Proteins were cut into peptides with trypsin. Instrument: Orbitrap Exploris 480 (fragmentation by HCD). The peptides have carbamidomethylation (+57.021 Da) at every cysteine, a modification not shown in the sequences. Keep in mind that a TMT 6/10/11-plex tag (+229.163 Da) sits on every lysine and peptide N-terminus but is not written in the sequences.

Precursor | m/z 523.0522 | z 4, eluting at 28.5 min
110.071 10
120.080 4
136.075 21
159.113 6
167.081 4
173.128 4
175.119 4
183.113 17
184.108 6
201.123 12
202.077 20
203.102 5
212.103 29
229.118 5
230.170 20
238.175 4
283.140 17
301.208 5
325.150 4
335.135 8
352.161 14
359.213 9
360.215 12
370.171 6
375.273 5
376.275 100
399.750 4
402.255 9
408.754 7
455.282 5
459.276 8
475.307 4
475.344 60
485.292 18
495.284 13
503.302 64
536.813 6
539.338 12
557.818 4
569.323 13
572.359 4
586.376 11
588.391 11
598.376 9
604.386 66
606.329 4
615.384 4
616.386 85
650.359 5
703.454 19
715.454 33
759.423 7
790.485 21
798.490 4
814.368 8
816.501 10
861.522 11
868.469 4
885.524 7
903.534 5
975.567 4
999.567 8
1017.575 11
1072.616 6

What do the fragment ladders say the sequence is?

A precursor at m/z 523.0522 with charge 4+ means a neutral mass of 2088.180 Da.

y ladder from the C-terminus, baseline water + proton = 19.018:
y1 376.275: +357.257 = K(+229.16)
y2 475.344: +99.069 = V
y3 604.386: +129.042 = E
y4 703.454: +99.068 = V
y5 790.485: +87.031 = S
y6 861.522: +71.037 = A
y7 975.567: +114.045 = N
y8 1072.616: +97.049 = P
From: last y ion; to: whole peptide (MH+); difference: 1016.57 = an open gap

b ions, from the N-terminus, starting at a proton (1.007):
b1 301.208: +300.201 = A with the terminal +229.16
b2 402.255: +101.047 = T
b3 503.302: +101.047 = T
b4 616.386: +113.084 = L/I
b5 715.454: +99.068 = V
b6 816.501: +101.047 = T
b7 903.534: +87.033 = S
b8 1017.575: +114.041 = N

The peptide ATTIVTSNPNASVEVK is the match, with a theoretical mass of 2088.183 Da. The steps do not tell L from I, so the letters chosen there are not shown by the ladders.

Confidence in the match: 99%
Fragment matches: internal VT-CO at 173.128, internal VT-H2O at 183.113, internal NP-CO at 184.108, internal VT at 201.123, internal TT at 203.102, internal NP at 212.103, internal VE at 229.118, tag ion at 230.170, y2++ at 238.175, internal PNA at 283.140, b1+ at 301.208, internal PNAS at 370.171, y1+ at 376.275, b2+ at 402.255, a3+ at 475.307, y2+ at 475.344, b3-H2O+ at 485.292, b3+ at 503.302, y8++ at 536.813, y3-H2O+ at 586.376, a4+ at 588.391, b4-H2O+ at 598.376, y3+ at 604.386, b4+ at 616.386, y4+ at 703.454, b5+ at 715.454, y5+ at 790.485, b6-H2O+ at 798.490, b6+ at 816.501, y6+ at 861.522, b7-H2O+ at 885.524, b7+ at 903.534, y7+ at 975.567, b8-H2O+ at 999.567, b8+ at 1017.575, y8+ at 1072.616